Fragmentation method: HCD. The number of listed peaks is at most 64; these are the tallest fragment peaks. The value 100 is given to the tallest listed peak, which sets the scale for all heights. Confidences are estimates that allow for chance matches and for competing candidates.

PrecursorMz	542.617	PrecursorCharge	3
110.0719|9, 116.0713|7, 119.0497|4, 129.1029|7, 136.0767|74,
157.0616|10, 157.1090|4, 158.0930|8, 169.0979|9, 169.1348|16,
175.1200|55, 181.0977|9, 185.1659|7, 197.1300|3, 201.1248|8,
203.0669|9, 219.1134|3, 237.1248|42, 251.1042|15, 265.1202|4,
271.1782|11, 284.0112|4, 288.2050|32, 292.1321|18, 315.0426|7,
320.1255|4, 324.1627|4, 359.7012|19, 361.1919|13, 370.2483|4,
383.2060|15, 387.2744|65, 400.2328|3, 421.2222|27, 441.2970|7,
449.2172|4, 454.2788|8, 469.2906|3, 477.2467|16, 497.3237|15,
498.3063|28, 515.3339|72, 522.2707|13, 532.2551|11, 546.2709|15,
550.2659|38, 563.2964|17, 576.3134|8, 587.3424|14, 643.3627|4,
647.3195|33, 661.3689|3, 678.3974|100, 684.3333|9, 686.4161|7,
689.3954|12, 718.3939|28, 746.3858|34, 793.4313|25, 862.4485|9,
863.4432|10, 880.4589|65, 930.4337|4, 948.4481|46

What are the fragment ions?
y5 at 678.3974; immonium Y at 136.0767; y4 at 515.3339; y3 at 387.2744; y7 at 880.4589; y1 at 175.1200; b8 at 948.4481; a2 at 237.1248; b4 at 550.2659; b6 at 746.3858; b5 at 647.3195; y2 at 288.2050; a6 at 718.3939; y4-NH3 at 498.3063; b3 at 421.2222; y6 at 793.4313; int YQ at 292.1321; int PV-CO at 169.1348; y4-H2O at 497.3237; int YREP at 546.2709; int REP at 383.2060; a4 at 522.2707; y2-NH3 at 271.1782; b4-H2O at 532.2551; int SD at 203.0669; y7-H2O at 862.4485; y1-NH3 at 158.0930; b5 2+ at 324.1627; int YRE at 449.2172; y3-NH3 at 370.2483; y1-H2O at 157.1090; b8-H2O at 930.4337; b2 at 265.1202; int PV at 197.1300; y5-NH3 at 661.3689

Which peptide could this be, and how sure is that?
TYREPVSDYQVLR (prob. 0.99)

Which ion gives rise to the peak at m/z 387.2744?
The peak at m/z 387.2744 is assigned to y3, which represents the last 3 residues (VLR), charge 1+.

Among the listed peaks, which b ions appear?
b2, b3, b4, b5, b6 and b8.

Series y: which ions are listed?
y1, y2, y3, y4, y5, y6 and y7.